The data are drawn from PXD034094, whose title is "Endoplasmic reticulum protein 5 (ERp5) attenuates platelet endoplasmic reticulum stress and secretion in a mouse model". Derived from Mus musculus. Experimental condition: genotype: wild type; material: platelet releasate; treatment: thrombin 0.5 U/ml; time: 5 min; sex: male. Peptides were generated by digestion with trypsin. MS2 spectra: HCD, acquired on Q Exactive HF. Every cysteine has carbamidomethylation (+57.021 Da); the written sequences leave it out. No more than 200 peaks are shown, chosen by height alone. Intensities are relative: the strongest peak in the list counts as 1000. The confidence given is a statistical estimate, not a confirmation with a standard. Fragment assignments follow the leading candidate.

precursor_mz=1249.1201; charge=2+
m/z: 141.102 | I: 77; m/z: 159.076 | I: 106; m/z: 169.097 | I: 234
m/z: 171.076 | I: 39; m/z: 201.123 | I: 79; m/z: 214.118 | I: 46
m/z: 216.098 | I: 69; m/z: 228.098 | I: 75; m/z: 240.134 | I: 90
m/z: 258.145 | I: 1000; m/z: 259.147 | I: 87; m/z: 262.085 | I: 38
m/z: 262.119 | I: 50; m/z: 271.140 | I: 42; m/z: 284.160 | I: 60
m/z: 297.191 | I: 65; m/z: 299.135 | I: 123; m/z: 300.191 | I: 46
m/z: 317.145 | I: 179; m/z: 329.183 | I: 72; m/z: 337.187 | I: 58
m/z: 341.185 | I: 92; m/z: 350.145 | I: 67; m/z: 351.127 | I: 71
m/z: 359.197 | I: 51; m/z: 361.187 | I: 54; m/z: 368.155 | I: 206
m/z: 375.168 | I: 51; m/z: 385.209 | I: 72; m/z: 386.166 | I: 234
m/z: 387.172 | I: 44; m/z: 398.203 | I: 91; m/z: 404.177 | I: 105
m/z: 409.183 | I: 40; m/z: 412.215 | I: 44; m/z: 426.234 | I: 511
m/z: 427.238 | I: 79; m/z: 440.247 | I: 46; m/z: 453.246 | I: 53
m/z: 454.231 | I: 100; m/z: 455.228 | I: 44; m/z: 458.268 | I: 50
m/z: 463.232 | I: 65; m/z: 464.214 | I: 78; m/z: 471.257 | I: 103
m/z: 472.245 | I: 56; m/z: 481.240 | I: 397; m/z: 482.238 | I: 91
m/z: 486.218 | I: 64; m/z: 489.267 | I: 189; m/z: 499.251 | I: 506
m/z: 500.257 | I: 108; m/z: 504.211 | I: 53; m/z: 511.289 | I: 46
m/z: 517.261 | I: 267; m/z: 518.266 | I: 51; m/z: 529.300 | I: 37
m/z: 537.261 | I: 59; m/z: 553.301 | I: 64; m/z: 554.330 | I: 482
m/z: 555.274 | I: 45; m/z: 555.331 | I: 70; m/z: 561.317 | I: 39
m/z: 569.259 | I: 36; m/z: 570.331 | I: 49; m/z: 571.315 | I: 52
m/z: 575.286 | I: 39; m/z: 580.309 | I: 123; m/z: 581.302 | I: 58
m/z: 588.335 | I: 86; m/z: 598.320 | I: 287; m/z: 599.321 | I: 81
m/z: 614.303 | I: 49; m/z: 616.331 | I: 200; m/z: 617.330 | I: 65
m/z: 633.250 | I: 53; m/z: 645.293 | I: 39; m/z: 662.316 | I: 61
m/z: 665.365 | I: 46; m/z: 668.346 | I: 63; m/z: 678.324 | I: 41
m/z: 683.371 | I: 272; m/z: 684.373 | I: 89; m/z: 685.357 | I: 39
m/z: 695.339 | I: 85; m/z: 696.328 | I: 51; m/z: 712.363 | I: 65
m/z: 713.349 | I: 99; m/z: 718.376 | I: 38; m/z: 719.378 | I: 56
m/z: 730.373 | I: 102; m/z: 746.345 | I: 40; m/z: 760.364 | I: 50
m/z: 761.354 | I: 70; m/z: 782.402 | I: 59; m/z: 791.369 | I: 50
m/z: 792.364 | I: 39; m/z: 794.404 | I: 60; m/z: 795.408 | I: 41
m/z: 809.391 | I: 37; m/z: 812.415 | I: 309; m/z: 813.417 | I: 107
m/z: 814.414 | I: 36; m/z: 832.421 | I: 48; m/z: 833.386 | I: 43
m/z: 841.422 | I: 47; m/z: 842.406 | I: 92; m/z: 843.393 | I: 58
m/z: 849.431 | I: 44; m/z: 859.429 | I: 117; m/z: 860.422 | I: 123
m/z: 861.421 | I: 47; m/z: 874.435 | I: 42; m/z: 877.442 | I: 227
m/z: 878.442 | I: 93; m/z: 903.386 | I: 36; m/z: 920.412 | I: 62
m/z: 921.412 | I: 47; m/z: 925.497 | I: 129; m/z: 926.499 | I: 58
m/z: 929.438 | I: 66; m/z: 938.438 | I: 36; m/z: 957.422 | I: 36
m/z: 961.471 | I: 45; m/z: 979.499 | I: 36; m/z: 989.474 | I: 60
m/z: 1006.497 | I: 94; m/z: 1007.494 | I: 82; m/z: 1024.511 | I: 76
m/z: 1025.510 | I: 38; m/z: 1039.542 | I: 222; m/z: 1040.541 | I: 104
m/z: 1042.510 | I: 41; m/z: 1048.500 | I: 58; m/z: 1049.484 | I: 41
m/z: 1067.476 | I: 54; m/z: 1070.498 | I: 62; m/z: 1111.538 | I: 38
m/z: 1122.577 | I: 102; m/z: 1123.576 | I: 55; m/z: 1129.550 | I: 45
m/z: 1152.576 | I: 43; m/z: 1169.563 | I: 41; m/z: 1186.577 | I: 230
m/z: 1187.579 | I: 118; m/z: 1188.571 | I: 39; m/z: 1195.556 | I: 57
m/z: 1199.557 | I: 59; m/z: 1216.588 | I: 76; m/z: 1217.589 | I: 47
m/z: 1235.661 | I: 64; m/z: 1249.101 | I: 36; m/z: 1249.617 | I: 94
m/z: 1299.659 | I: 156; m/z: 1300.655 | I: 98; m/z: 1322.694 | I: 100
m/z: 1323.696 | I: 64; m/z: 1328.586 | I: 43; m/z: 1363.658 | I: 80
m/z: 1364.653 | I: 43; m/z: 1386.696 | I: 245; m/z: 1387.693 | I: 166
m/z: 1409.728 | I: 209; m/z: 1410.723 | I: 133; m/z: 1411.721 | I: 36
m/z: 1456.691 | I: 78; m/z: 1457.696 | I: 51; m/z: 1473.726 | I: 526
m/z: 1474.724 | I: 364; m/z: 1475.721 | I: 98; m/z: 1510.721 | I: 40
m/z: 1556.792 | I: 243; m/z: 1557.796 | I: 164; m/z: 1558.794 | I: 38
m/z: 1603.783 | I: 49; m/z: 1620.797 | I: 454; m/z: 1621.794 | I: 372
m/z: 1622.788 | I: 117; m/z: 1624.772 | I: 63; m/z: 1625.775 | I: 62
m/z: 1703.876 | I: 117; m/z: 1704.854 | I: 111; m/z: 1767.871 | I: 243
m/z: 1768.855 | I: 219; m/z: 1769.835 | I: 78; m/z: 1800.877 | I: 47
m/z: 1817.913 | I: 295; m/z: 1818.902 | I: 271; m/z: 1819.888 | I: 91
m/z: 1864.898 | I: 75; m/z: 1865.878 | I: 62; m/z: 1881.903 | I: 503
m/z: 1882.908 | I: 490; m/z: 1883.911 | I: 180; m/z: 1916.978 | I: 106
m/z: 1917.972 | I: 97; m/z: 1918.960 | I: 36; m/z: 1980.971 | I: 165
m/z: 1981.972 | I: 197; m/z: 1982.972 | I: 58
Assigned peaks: y3 at 258.145 | y4 at 329.183 | y5 at 426.234 | y6 at 554.330 | y7 at 683.371 | y8 at 812.415 | y9 at 925.497 | y10 at 1039.542 | y11 at 1186.577 | y12 at 1299.659 | y13 at 1386.696 | y14 at 1473.726 | y15 at 1620.797 | y16 at 1767.871 | y17 at 1881.903 | y18 at 1980.971 | b2 at 159.076 | b3 at 216.098 | b4 at 317.145 | b5 at 404.177 | b6 at 517.261 | b7 at 616.331 | b8 at 730.373 | b9 at 877.442 | b10 at 1024.511 | b11 at 1111.538 | y3-H2O at 240.134 | y7-H2O at 665.365 | y8-H2O at 794.404 | y11-CH4SO at 1122.577 | y12-CH4SO at 1235.661 | y13-CH4SO at 1322.694 | y14-CH4SO at 1409.728 | y14-NH3 at 1456.691 | y15-CH4SO at 1556.792 | y17-CH4SO at 1817.913 | y18-CH4SO at 1916.978 | b4-H2O at 299.135 | b5-H2O at 386.166 | b6-H2O at 499.251 | b7-H2O at 598.320 | b8-H2O at 712.363 | b8-NH3 at 713.349 | b9-H2O at 859.429 | b9-NH3 at 860.422 | b10-H2O at 1006.497 | a6 at 489.267 | a7 at 588.335 | PA-CO internal at 141.102 | PA internal at 169.097 | SL internal at 201.123 | VN internal at 214.118 | M[+15.9949]N internal at 262.085 | NF internal at 262.119 | KPA internal at 297.191 | SLV internal at 300.191 | PAPA internal at 337.187 | VNF internal at 361.187 | LM[+15.9949]N internal at 375.168 | NLEE internal at 486.218 | M[+15.9949]NLE internal at 504.211 | y3 13C at 259.147 | b5-H2O 13C at 387.172 | y5 13C at 427.238 | b6-H2O 13C at 500.257 | b6 13C at 518.266 | y6 13C at 555.331 | b7-H2O 13C at 599.321 | b7 13C at 617.330 | y7 13C at 684.373 | y8-H2O 13C at 795.408 | y8 13C at 813.417 | y8 13C2 at 814.414 | b9-NH3 13C at 861.421 | b9 13C at 878.442 | y9 13C at 926.499 | b10-H2O 13C at 1007.494 | b10 13C at 1025.510 | y10 13C at 1040.541 | y11-CH4SO 13C at 1123.576 | y11 13C at 1187.579 | y12 13C at 1300.655 | y13-CH4SO 13C at 1323.696 | y13 13C at 1387.693 | y14-CH4SO 13C at 1410.723 | y14-CH4SO 13C2 at 1411.721 | y14-NH3 13C at 1457.696 | y14 13C at 1474.724 | y14 13C2 at 1475.721 | y15-CH4SO 13C at 1557.796 | y15-CH4SO 13C2 at 1558.794 | y15 13C at 1621.794 | y15 13C2 at 1622.788 | y17-CH4SO 13C at 1818.902 | y17 13C at 1882.908 | y17 13C2 at 1883.911 | y18-CH4SO 13C at 1917.972 | y18-CH4SO 13C2 at 1918.960 | y18 13C at 1981.972 | y18 13C2 at 1982.972
Peptide candidates:
1. SAGTSLVNFFSSLM[+15.9949]NLEEKPAPAA	almost certain, 99%
Elemental formula: C110H173N27O37S | Error: +2.0 ppm | Explained intensity: 71% | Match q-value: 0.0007 | Protein: Apolipoprotein A-II (Apoa2, P09813) | Position in protein: 78-101 | Organism: Mus musculus | Peptide ends: one end was not made by the enzyme | Order not shown by the fragments: S1-A2, P22-A24